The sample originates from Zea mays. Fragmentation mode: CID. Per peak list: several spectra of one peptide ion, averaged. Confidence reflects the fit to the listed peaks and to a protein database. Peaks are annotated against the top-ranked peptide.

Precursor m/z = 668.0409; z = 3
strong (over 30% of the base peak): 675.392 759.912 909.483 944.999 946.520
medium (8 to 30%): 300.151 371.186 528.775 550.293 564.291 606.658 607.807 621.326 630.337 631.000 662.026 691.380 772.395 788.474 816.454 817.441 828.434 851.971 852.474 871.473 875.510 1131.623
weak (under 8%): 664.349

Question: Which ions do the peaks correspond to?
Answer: y(18)^2 = 909.483; y(19)^2 = 944.999; y(6) = 675.392; y(15)^2 = 759.912; y(8) = 875.510; b(11)^2 = 528.775; y(17)^2+i = 852.474; b(12)^2 = 564.291; y(19)^3 = 630.337; b(6) = 621.326; p-H2O^3 = 662.026; y(7) = 788.474; y(17)^2 = 851.971; y(16)^2 = 816.454; y(18)^3 = 606.658; b(3) = 300.151; b(4) = 371.186; b(13)^2 = 607.807; y(14)^2 = 691.380; b(8) = 871.473; y(12) = 1131.623; b(17)^2 = 828.434; b(14)^2 = 664.349

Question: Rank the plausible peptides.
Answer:
1. IADAIHLHGGAASLSQILSK (99%)